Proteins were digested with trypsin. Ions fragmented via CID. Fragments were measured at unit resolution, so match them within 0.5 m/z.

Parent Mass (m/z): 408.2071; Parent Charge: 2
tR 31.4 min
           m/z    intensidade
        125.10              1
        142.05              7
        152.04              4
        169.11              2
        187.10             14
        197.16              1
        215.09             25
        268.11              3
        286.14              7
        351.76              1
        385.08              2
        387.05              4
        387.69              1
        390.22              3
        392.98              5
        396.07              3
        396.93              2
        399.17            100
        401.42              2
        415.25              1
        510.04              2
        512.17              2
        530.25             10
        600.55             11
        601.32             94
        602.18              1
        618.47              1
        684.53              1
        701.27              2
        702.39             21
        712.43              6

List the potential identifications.
LTADEMK[+8.0142] [99%]

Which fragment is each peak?
  399.17 p-H2O²⁺
  601.32 y5
  215.09 b2
  702.39 y6
  187.10 a2
  530.25 y4 or b5
  602.18 y5 M+1
  197.16 b2-H2O
  415.25 y3

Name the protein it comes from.
Dihydrolipoyllysine-residue acetyltransferase component of pyruvate dehydrogenase complex (pdhC, Q59821), residues 336 to 342; number of other genes with the same peptide: 1.

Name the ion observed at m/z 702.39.
m/z 702.39 is y6: the last 6 residues (TADEMK), charge 1+.

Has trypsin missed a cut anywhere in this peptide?
No missed sites.

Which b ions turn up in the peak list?
b2.